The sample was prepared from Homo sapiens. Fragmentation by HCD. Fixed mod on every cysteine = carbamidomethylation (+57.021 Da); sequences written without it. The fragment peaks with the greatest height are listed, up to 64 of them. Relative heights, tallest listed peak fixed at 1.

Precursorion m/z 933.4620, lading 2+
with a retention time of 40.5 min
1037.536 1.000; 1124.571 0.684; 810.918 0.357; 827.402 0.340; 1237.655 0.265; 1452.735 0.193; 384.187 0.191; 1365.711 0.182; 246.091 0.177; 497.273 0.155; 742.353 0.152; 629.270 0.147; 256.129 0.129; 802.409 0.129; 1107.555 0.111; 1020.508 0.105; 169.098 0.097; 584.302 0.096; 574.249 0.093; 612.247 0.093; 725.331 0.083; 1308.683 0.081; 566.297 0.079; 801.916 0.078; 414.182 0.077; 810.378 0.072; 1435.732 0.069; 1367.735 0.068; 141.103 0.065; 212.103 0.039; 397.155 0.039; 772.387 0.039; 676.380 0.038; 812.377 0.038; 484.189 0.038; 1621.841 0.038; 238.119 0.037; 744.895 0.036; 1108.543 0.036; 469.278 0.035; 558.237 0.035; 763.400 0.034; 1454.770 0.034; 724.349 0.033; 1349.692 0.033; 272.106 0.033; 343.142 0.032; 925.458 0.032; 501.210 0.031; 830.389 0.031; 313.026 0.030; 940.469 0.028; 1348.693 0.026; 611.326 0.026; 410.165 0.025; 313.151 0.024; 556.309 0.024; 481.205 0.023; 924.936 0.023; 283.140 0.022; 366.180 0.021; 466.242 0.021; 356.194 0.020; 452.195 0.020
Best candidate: MNPASGALSPLPRPN(deam)GTAN
Est. probability: 0.95
Modified residues: deamidation on N15 | Elemental formula: C78H128N24O27S | Theoretical neutral mass: 1864.9101 Da | Bonds covered: 11 of 18 | Species: Homo sapiens
Assignments:
- 141.103: internal PA-CO
- 169.098: internal PA
- 212.103: internal NP
- 238.119: internal PAS-H2O
- 246.091: b2
- 256.129: internal PAS
- 283.140: internal NPA
- 313.151: internal PASG
- 343.142: b3
- 384.187: internal PASGA
- 397.155: b4-NH3
- 414.182: b4
- 466.242: internal PRPN(deam)
- 484.189: b5-NH3
- 497.273: internal PASGAL
- 501.210: b5
- 558.237: b6
- 574.249: y6
- 612.247: b7-NH3
- 629.270: b7
- 676.380: internal PLPRPN(deam)
- 724.349: b8-H2O
- 725.331: b8-NH3
- 742.353: b8
- 772.387: b16-H2O++
- 801.916: y17-H2O++
- 802.409: y17-NH3++
- 810.378: y8-NH3
- 810.918: y17++
- 827.402: y8
- 924.936: precursor-NH3++
- 940.469: y9
- 1020.508: y10-NH3
- 1037.536: y10
- 1107.555: y11-NH3
- 1124.571: y11
- 1237.655: y12
- 1308.683: y13
- 1348.693: y14-NH3
- 1349.692: y14-NH3 13C
- 1365.711: y14
- 1435.732: y15-NH3
- 1452.735: y15